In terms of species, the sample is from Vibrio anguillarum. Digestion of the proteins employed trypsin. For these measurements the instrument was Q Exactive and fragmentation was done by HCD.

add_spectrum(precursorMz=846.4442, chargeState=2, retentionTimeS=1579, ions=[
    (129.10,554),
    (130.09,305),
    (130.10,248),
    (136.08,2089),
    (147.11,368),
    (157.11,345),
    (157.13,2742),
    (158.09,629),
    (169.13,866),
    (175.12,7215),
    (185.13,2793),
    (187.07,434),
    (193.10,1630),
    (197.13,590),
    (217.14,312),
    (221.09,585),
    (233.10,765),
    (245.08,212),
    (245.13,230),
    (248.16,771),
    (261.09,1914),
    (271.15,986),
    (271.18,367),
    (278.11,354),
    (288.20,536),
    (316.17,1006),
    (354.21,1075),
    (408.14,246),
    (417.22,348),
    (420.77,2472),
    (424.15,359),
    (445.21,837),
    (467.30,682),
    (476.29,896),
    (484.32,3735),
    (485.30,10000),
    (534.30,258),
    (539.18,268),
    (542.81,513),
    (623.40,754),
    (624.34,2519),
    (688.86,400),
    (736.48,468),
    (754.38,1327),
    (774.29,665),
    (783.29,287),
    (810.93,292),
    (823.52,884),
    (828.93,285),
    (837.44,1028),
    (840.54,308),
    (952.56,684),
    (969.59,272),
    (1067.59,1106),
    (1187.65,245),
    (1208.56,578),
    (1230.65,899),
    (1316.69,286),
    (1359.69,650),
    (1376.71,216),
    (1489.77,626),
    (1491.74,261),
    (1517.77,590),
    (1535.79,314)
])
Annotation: y1 at 175.12, y2 at 288.20, y4 at 484.32, y7 at 840.54, y7²⁺ at 420.77, y8 at 969.59, y8²⁺ at 485.30, y9²⁺ at 542.81, y10²⁺ at 624.34, y11 at 1376.71, y11²⁺ at 688.86, y12²⁺ at 754.38, y13²⁺ at 810.93, b2 at 185.13, b3 at 316.17, b4 at 445.21, b10 at 1208.56, b13 at 1517.77, y1-H2O at 157.11, y1-NH3 at 158.09, y2-NH3 at 271.18, y4-NH3 at 467.30, y5-NH3 at 623.40, y6-NH3 at 736.48, y7-NH3 at 823.52, y8-NH3 at 952.56, y8-H2O²⁺ at 476.29, y9-NH3 at 1067.59, y9-NH3²⁺ at 534.30, y10-NH3 at 1230.65, y11-NH3 at 1359.69, a2 at 157.13, a4 at 417.22, a13 at 1489.77, parent-H2O²⁺ at 837.44, int(PV-CO) at 169.13, int(PV) at 197.13, int(LM-CO) at 217.14, int(ME-CO) at 233.10, int(DE) at 245.08, int(LM) at 245.13, int(ME) at 261.09, int(EYD) at 408.14, int(MEY) at 424.15, int(MEYD) at 539.18, imm(Y) at 136.08
ID: ALMEYDESLRPVLR (prob. 99%)
Modified residues: none; Calculated mass: 1690.8712 Da; Share of listed intensity explained: 85%; Cleavages seen: 10 of 13; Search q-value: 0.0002; Organism: Vibrio anguillarum; Measured neutral mass: 1690.874 Da; Order taken from the database: S8-R10, P11-V12